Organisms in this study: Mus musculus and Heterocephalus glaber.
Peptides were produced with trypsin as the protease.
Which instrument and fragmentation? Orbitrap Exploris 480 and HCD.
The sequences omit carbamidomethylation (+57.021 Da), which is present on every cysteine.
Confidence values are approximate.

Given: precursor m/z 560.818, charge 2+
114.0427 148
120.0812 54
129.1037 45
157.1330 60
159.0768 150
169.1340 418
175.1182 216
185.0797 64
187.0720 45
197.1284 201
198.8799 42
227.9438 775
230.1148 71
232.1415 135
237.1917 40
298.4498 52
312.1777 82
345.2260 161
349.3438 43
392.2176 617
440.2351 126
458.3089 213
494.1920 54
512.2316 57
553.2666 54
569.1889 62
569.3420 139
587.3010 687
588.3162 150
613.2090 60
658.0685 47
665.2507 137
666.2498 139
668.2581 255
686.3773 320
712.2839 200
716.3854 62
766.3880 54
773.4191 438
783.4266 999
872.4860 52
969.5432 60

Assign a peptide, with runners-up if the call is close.
* [Gln->pyro-Glu]-QLLPVFQHR 99%

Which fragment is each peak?
120.0812: immonium F | 175.1182: y1 | 197.1284: a2 | 312.1777: y2 | 392.2176: y6^2 | 440.2351: y3 | 587.3010: y4 | 686.3773: y5 | 766.3880: y6-17 | 783.4266: y6

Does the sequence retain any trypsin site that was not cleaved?
Missed cleavages: none.